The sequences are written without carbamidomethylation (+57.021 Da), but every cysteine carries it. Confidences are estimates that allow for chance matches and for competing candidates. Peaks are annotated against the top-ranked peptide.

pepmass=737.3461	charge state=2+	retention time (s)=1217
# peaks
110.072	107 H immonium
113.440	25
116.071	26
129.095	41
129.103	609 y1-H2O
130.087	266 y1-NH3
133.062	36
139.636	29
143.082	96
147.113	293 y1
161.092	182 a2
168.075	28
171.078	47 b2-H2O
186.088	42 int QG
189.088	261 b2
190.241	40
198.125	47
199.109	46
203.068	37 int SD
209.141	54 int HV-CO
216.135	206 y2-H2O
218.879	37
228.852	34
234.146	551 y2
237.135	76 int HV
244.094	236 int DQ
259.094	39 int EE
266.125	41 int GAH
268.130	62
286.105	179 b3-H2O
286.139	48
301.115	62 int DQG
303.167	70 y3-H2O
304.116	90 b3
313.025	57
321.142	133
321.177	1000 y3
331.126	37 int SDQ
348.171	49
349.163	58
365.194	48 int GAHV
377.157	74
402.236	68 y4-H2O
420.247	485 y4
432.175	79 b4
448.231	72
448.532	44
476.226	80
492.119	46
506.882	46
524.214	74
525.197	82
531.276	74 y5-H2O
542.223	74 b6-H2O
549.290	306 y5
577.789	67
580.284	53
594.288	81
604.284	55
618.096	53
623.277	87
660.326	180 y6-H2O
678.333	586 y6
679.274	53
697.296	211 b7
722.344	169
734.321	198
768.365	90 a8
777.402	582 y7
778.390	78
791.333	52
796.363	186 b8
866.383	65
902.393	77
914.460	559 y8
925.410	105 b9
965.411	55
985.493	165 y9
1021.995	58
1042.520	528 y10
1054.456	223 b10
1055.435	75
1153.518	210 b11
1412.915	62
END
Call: TSDQGAHVEEVSSK
Estimated probability: 99%
Also possible: -
Modifications: none; Mass error: +2.3 ppm; Explained intensity: 77%; Protein match: Steryl-sulfatase (STS, P08842); Residues: 340-353; Taxon: Homo sapiens

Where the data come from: The origin of the sample is Homo sapiens. How were the ions fragmented? By HCD.